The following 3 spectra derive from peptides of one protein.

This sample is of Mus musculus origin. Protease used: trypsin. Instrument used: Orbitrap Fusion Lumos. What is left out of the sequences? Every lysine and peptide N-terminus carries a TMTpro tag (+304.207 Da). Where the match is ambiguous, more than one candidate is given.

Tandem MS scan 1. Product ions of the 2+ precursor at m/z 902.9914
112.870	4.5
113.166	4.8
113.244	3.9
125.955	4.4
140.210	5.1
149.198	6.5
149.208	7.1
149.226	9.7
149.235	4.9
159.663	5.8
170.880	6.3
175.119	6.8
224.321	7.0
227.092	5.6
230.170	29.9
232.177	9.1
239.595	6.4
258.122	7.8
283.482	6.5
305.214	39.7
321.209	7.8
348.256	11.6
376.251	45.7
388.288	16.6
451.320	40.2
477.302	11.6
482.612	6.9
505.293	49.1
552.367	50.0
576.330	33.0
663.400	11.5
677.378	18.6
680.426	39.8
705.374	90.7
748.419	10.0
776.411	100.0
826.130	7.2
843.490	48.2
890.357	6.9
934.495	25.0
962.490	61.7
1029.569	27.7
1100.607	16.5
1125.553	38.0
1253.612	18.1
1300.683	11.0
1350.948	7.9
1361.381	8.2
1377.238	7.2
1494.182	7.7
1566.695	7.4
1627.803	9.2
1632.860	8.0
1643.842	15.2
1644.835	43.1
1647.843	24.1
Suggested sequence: AEAEAWYQTK
ID confidence: secure, 99%
Other candidates: none
Marked peaks: b5 at 776.411; b4 at 705.374; b6 at 962.490; y2 at 552.367; b2 at 505.293; y4 at 843.490; b1 at 376.251; y1 at 451.320; y3 at 680.426; whole tag at 305.214; b7 at 1125.553; b3 at 576.330; y5 at 1029.569; a6 at 934.495; a4 at 677.378; b8 at 1253.612; y6 at 1100.607; a1 at 348.256; a2 at 477.302; y3-NH3 at 663.400; y8 at 1300.683; a5 at 748.419; int. AW at 258.122

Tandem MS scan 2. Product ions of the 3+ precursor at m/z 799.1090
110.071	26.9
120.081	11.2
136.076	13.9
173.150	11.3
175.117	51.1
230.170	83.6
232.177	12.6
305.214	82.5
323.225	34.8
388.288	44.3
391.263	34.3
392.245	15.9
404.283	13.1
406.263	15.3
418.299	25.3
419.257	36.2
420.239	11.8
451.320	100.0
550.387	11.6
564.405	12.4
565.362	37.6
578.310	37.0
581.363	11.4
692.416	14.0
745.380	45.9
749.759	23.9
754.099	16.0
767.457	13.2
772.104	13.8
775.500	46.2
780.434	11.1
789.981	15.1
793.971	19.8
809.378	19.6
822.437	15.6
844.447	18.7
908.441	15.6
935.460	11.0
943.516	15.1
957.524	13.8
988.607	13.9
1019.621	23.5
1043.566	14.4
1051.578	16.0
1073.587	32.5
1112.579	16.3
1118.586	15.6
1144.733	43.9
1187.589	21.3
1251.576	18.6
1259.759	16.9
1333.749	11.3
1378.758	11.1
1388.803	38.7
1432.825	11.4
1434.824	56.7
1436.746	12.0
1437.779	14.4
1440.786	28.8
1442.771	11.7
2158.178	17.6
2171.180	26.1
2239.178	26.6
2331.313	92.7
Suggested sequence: NM(ox)QDVVEDFKNK
ID confidence: secure, 99%
Other candidates: none
Marked peaks: y1 at 451.320; whole tag at 305.214; b4-CH4SO at 745.380; y4 at 1144.733; y6 at 1388.803; y2 at 565.362; b1 at 419.257; a1 at 391.263; b8-CH4SO at 1187.589; y8++ at 793.971; b4 at 809.378; b5-CH4SO at 844.447; b8 at 1251.576; y5 at 1259.759; b5 at 908.441; b6-CH4SO at 943.516; imm F at 120.081

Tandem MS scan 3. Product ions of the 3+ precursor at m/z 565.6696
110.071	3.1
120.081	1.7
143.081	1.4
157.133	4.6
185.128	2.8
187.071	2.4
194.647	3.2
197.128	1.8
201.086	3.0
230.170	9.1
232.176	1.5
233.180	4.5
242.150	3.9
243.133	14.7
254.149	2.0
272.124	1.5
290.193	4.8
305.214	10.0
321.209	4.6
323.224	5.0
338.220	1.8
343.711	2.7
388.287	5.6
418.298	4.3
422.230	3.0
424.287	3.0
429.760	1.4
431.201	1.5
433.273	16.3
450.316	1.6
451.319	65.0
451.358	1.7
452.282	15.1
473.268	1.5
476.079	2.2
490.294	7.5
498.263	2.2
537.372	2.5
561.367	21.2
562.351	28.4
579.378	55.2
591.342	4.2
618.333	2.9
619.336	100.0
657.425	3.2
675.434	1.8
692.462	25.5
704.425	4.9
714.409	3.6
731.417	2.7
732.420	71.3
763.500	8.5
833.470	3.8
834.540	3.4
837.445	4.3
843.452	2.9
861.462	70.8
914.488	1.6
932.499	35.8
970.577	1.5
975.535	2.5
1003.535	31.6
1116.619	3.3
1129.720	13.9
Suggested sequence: QGELEAALQK
ID confidence: secure, 99%
Other candidates: none
Marked peaks: b3 at 619.336; b4 at 732.420; b5 at 861.462; y1 at 451.319; y2 at 579.378; b6 at 932.499; b7 at 1003.535; y2-NH3 at 562.351; y3 at 692.462; y2-H2O at 561.367; b1 at 433.273; int. EL at 243.133; whole tag at 305.214; y4 at 763.500; b2 at 490.294; a4 at 704.425; y2++ at 290.193; int. AL-CO at 157.133; a3 at 591.342; int. LQ at 242.150; a5 at 833.470; b4-H2O at 714.409; y5 at 834.540; b8 at 1116.619; int. EA at 201.086; b5-H2O at 843.452; int. AL at 185.128; int. GE at 187.071; y3-NH3 at 675.434; y3-NH3++ at 338.220; b6-H2O at 914.488; int. EAA at 272.124; b2-NH3 at 473.268; int. AA at 143.081

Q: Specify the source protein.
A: Keratin, type II cytoskeletal 7 (Krt7, Q9DCV7).

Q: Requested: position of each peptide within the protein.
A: NMQDVVEDFKNK (162-173), AEAEAWYQTK (271-280), QGELEAALQK (348-357).

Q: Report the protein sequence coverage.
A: Residue count: 32 covered of 457 total (7%).